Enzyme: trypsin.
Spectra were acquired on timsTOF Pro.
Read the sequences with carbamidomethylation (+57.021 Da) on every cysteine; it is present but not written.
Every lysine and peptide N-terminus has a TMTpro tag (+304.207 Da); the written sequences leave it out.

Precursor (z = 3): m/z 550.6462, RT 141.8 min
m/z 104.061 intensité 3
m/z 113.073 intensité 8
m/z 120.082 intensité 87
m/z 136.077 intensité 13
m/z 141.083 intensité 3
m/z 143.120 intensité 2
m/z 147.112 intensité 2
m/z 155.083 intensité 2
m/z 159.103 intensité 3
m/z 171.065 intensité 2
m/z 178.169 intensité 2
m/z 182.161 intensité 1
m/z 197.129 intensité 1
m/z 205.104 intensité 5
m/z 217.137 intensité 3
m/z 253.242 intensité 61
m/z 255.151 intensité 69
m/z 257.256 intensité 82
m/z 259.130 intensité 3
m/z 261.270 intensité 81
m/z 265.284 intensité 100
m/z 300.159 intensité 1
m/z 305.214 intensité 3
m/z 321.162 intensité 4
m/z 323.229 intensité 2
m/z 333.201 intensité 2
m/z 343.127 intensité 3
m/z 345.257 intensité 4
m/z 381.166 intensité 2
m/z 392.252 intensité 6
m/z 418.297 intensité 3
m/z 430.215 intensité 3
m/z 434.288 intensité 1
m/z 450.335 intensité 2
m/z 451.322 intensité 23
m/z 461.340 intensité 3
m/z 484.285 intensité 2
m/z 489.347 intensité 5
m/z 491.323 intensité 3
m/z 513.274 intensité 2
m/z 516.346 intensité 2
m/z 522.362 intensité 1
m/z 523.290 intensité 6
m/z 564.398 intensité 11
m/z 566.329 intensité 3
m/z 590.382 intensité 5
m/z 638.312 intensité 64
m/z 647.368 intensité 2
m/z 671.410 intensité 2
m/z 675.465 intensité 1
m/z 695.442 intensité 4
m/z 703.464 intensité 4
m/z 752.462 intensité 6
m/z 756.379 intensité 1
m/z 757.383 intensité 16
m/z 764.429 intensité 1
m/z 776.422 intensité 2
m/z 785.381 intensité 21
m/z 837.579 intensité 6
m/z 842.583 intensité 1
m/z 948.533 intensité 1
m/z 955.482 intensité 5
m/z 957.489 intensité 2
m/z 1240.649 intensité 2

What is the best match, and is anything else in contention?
{"SMDFIGMIK": "99%"}

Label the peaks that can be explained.
451.322 -> y_1; 564.398 -> y_2; 695.442 -> y_3; 752.462 -> y_4; 392.252 -> b_1; 523.290 -> b_2; 638.312 -> b_3; 785.381 -> b_4; 955.482 -> b_6; 434.288 -> y_1-NH3; 757.383 -> a_4; 120.082 -> immonium F; 305.214 -> intact tag